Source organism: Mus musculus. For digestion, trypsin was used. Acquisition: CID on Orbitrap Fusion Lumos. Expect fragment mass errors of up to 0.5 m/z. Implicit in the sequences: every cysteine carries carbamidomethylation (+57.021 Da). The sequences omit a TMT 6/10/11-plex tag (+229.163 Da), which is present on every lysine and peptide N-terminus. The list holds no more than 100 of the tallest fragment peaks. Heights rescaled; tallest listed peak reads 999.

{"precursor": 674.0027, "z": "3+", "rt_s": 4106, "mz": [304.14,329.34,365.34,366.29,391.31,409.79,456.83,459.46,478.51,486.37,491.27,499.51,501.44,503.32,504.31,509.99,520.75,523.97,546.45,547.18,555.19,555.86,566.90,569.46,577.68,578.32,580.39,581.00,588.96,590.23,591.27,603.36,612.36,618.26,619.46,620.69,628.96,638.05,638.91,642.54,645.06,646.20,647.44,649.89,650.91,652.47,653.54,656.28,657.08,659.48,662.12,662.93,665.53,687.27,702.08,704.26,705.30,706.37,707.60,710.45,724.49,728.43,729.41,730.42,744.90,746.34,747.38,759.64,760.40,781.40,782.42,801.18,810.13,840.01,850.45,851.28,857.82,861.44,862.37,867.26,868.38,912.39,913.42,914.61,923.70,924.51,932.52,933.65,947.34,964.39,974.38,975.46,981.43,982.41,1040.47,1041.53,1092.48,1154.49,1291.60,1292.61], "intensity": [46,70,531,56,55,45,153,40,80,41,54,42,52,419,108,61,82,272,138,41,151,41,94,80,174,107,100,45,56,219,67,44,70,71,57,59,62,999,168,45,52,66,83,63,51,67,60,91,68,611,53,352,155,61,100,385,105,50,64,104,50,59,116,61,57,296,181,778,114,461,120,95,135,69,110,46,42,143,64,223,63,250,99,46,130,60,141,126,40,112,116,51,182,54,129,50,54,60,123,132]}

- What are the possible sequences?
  {"MRPDSTEIDQDTINR": "99%"}

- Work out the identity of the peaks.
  {"b4^2": 365.34, "y4": 503.32, "y4 iso1": 504.31, "b7^2": 523.97, "b8^2": 580.39, "y5": 618.26, "b9^2": 638.05, "b10^2": 702.08, "y12^2": 704.26, "y6-18": 728.43, "b4": 729.41, "b4 iso1": 730.42, "y6": 746.34, "y6 iso1": 747.38, "b11^2": 759.64, "b12^2": 810.13, "y7": 861.44, "y7 iso1": 862.37, "b14^2": 923.70, "y8": 974.38, "y8 iso1": 975.46, "y11": 1291.60}